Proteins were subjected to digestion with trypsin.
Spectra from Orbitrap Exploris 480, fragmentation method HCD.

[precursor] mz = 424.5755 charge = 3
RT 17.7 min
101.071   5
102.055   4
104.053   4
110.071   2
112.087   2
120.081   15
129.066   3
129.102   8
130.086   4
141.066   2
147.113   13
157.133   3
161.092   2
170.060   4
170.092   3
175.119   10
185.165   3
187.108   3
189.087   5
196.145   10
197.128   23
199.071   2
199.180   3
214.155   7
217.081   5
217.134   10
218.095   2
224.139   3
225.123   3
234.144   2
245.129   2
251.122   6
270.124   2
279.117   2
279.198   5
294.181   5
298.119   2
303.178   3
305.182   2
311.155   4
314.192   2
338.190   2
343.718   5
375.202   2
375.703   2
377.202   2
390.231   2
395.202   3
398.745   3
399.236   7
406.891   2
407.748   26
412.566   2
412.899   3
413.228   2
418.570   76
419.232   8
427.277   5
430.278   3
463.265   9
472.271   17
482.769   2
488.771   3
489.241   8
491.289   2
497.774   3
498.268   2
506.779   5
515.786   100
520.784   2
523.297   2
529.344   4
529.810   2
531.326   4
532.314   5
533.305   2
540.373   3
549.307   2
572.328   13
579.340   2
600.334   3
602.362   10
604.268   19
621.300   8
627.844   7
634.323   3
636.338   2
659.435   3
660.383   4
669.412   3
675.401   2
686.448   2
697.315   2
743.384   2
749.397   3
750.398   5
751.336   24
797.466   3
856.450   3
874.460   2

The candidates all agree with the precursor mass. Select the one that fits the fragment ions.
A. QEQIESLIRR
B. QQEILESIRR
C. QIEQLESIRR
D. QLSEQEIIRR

D, namely QLSEQEIIRR.

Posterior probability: 99%
Peak annotations: {"101.071": "a1", "102.055": "imm E", "112.087": "imm R-NH3", "175.119": "y1", "189.087": "internal SE-CO", "199.071": "internal SE-H2O", "214.155": "a2", "217.081": "internal SE", "224.139": "b2-H2O", "225.123": "b2-NH3", "279.198": "y4^2", "314.192": "y2-NH3", "343.718": "y5^2", "398.745": "y6-H2O^2", "399.236": "y6-NH3^2", "407.748": "y6^2", "418.570": "precursor-H2O^3", "427.277": "y3-NH3", "463.265": "y7-H2O^2", "472.271": "y7^2", "506.779": "y8-H2O^2", "515.786": "y8^2", "549.307": "b9^2", "572.328": "y9^2", "697.315": "b6-H2O", "797.466": "y6-NH3"}